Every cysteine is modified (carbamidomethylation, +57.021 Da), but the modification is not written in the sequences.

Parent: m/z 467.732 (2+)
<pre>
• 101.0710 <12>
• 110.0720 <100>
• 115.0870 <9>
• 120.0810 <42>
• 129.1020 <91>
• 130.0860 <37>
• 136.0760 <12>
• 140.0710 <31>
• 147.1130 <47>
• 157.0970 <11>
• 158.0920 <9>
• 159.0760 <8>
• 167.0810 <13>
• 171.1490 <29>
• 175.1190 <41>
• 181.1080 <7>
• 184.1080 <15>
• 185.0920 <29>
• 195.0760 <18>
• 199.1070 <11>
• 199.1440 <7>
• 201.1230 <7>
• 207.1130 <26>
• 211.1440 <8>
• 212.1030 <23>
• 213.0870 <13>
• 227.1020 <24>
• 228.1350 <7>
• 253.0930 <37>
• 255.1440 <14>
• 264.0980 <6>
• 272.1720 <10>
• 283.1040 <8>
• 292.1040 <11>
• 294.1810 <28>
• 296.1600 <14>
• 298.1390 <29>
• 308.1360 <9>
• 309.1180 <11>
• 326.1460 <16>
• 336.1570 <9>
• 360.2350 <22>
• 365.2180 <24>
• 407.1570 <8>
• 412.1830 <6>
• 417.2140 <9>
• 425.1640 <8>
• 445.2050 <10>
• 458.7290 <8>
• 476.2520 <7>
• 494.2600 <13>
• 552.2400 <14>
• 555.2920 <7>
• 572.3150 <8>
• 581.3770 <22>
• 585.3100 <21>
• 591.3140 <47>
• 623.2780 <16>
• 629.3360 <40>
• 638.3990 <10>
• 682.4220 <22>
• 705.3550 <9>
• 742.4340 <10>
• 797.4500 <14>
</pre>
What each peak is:
y1: 147.11
y2: 294.18
y3: 365.22
y4: 494.26
y5: 591.31
y5 2+: 296.16
y6: 705.36
y1-H2O: 129.10
y1-NH3: 130.09
y4-H2O: 476.25
b2-H2O: 212.10
b2-NH3: 213.09
b3-H2O: 326.15
b5-H2O: 552.24
b6-H2O: 623.28
a1: 101.07
precursor-H2O 2+: 458.73
internal-PEA: 298.14
internal-NPEA: 412.18
internal-PEAF: 445.21
imm(F): 120.08
ID: QTNPEAFK (90%)
PTMs: none
Chemical formula: C41H63N11O14
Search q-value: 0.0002
Species: Neurospora crassa
Order not fixed by the main ion series: Q1-T2

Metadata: The sample is from Neurospora crassa. The sample: strain: FGSC 2489; genotype: wild type; medium: Vogel's salts, pre-grown on 2% sucrose; treatment: glucomannodextrins; dose: 2 mM; time: 2 minute. The proteins were cleaved with trypsin. Instrument | Q Exactive.